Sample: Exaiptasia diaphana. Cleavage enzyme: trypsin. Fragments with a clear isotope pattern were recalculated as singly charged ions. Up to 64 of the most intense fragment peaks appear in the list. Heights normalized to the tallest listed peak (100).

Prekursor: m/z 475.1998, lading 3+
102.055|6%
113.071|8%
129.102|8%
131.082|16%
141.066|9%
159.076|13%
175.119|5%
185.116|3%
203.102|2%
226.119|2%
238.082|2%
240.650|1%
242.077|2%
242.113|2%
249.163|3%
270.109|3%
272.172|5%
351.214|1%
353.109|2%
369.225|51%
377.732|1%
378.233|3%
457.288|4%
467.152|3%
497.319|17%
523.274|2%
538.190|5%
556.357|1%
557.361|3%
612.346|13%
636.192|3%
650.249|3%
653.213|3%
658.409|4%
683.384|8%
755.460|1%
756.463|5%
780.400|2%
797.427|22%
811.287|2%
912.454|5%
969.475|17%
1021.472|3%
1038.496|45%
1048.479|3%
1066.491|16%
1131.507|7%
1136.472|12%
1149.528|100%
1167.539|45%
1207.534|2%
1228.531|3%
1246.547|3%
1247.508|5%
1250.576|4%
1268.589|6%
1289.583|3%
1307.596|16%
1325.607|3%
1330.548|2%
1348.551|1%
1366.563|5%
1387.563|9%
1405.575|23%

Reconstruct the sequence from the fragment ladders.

Precursor record: m/z 475.1998 | charge 3+ | neutral mass 1422.578 Da.

With water plus a proton (19.018) as the starting point, the y ladder from the C-terminus reads:
y1 175.119: +156.101 = R
y2 272.172: +97.053 = P
y3 369.225: +97.053 = P
y4 497.319: +128.094 = K
y5 612.346: +115.027 = D
y6 683.384: +71.038 = A
y7 797.427: +114.043 = N
y8 912.454: +115.027 = D
y9 969.475: +57.021 = G
y10 1136.472: +166.997 = S(+79.97)
y12 1366.563: +230.091 = a gap consistent with E + T, or M + V
Going from the last y ion to the whole peptide (MH+): 57.02 = G

From these steps alone: G(230.091 Da)S[Phospho]GDNADKPPR.

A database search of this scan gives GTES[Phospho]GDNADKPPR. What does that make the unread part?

TE weighs 230.090, for the gap of 230.091.
The whole peptide comes to 1422.578 Da, against 1422.578 measured.

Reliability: 95%
Peak identities:
- immonium E, 102.055
- a2, 131.082
- b2-H2O, 141.066
- b2, 159.076
- y1, 175.119
- y3++, 185.116
- y4-NH3++, 240.650
- y4++, 249.163
- b3-H2O, 270.109
- y2, 272.172
- y3-H2O, 351.214
- y3, 369.225
- y4, 497.319
- y5, 612.346
- y6, 683.384
- y7-NH3, 780.400
- y7, 797.427
- y8, 912.454
- y9, 969.475
- y10-H3PO4, 1038.496
- y10, 1136.472
- y11-H3PO4, 1167.539
- y11-H2O, 1247.508
- y12-H3PO4, 1268.589
- y12-H2O, 1348.551
- y12, 1366.563